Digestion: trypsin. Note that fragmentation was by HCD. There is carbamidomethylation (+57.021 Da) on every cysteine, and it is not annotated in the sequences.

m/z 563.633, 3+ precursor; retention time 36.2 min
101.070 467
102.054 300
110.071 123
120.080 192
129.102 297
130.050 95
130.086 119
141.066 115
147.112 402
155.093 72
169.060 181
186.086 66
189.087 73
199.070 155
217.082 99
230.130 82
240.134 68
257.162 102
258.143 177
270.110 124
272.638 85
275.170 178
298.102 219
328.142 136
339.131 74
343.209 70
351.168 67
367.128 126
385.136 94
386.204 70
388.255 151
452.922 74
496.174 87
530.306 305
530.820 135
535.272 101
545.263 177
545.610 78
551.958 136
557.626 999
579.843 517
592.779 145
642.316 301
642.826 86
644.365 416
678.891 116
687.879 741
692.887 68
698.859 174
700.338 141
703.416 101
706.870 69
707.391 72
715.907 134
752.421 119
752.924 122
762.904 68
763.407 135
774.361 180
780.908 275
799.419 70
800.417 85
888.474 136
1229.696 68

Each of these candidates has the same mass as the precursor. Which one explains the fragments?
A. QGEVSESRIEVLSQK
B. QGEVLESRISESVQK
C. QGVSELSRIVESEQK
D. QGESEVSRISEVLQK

Candidate D: QGESEVSRISEVLQK. Compare the matched b and y ions: 6 for A, 5 for B, 4 for C and 9 for D.

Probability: 0.99
Assigned peaks: 101.070 -> a1; 102.054 -> immonium E; 129.102 -> y1-H2O; 130.086 -> y1-NH3; 147.112 -> y1; 169.060 -> b2-NH3; 186.086 -> b2; 189.087 -> internal ES-CO; 199.070 -> internal ES-H2O; 217.082 -> internal ES; 258.143 -> y2-NH3; 275.170 -> y2; 298.102 -> b3-NH3; 343.209 -> internal VSR; 385.136 -> b4-NH3; 388.255 -> y3; 530.306 -> y9++; 557.626 -> p-H2O+++; 579.843 -> y10++; 592.779 -> b11-H2O++; 642.316 -> b12-H2O++; 644.365 -> y11++; 687.879 -> y12++; 698.859 -> b13-H2O++; 780.908 -> y14++